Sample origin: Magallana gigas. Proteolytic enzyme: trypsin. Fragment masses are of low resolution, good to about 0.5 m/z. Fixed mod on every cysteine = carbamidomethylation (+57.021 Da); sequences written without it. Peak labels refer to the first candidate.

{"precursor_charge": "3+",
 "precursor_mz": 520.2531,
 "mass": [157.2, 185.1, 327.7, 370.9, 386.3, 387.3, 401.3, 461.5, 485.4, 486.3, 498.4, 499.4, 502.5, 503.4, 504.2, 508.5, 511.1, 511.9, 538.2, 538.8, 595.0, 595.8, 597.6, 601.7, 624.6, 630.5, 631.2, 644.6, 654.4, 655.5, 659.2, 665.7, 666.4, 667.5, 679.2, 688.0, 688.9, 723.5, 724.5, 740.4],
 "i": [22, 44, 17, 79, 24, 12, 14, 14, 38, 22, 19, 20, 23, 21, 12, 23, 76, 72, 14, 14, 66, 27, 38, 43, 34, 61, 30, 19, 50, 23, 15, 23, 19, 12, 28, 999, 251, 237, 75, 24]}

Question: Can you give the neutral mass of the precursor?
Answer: The m/z less the proton mass (1.00728), all multiplied by 3, is 1557.737 Da.

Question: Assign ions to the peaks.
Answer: 595.0 y9++; 688.0 y11++ +GE; 723.5 y12++ +A; 185.1 b2 +LA; 157.2 a2

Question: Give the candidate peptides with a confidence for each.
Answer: LAGELHQEQENYK (confident, 99%)